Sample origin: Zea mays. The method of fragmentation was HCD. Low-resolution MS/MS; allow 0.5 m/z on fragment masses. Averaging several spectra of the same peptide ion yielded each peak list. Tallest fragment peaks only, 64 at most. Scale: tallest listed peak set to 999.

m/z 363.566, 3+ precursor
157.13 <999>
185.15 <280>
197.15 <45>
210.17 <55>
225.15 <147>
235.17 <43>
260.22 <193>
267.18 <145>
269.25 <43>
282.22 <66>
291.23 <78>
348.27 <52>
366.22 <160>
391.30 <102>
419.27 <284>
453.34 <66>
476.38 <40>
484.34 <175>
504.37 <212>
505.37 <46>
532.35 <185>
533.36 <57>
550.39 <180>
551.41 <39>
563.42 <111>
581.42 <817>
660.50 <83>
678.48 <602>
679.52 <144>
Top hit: ALILPPSHLK (99%)
PTMs: none
Calculated monoisotopic mass: 1087.6754 Da
Backbone bonds with an ion: 5 of 9
Annotated peaks:
157.13 <999> (a2)
185.15 <280> (b2)
197.15 <45> (n/a)
210.17 <55> (n/a)
225.15 <147> (n/a)
235.17 <43> (n/a)
260.22 <193> (y2)
267.18 <145> (n/a)
269.25 <43> (n/a)
282.22 <66> (y5-H2O(2+))
291.23 <78> (y5(2+))
348.27 <52> (n/a)
366.22 <160> (n/a)
391.30 <102> (n/a)
419.27 <284> (n/a)
453.34 <66> (n/a)
476.38 <40> (n/a)
484.34 <175> (y4)
504.37 <212> (n/a)
505.37 <46> (n/a)
532.35 <185> (n/a)
533.36 <57> (n/a)
550.39 <180> (n/a)
551.41 <39> (n/a)
563.42 <111> (y5-H2O)
581.42 <817> (y5)
660.50 <83> (n/a)
678.48 <602> (y6)
679.52 <144> (y6 13C)